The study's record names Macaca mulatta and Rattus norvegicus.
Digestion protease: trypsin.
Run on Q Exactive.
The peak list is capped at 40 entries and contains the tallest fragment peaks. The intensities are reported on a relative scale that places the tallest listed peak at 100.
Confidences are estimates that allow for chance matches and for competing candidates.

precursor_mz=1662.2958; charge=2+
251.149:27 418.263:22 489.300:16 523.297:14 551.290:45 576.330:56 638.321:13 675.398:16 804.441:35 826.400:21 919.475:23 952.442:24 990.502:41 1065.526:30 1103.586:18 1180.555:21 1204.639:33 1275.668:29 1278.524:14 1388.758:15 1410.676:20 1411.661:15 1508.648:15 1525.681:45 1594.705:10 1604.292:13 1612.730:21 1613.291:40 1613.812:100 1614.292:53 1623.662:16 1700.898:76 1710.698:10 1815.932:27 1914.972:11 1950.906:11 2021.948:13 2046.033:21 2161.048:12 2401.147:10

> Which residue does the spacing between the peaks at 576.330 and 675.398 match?
The difference is 99.068, which corresponds to valine (V), residue mass 99.068.

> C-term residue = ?
Lysine, i.e. K.

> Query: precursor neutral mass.
Take the m/z, subtract 1.00728, multiply what remains by 2, and you get 3322.577 Da.

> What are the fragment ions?
418.263  y4
489.300  y5 +A
576.330  y6 +S
675.398  y7 +V
804.441  y8 +E
919.475  y9 +D
990.502  y10 +A
1103.586  y11 +L
1204.639  y12 +T
1275.668  y13 +A
1388.758  y14 +L
1700.898  y17 +SPQ
1815.932  y18 +D
1914.972  y19 +V
2046.033  y20 +M
2161.048  y21 +D
251.149  b2 +HL
551.290  b5 +SNV
638.321  b6 +S
826.400  b8 +ST
1278.524  b12
1508.648  b14 +MV
1623.662  b15 +D
1710.698  b16 +S
952.442  b10-H3PO4
1065.526  b11-H3PO4
1180.555  b12-H3PO4
1410.676  b14-H3PO4
1525.681  b15-H3PO4
1612.730  b16-H3PO4
1950.906  b19-H3PO4
2021.948  b20-H3PO4
523.297  a5
1613.291  prec-H3PO4(2+)

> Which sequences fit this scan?
HLSNVSSTGS(+79.97)IDMVDSPQLATLADEVSASLAK
Confidence in the match: 90%
Competing matches: HLSNVSS(+79.97)TGSIDMVDSPQLATLADEVSASLAK - 5%

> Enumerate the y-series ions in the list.
y4, y5, y6, y7, y8, y9, y10, y11, y12, y13, y14, y17, y18, y19, y20 and y21.

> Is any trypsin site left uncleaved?
No site was missed.

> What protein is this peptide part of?
Microtubule-associated protein tau (MAPT, P57786, Macaca mulatta), residues 425 to 456 (not unique: other genes encoding it, 2).

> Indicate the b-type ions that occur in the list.
b2, b5, b6, b8, b12, b14, b15 and b16.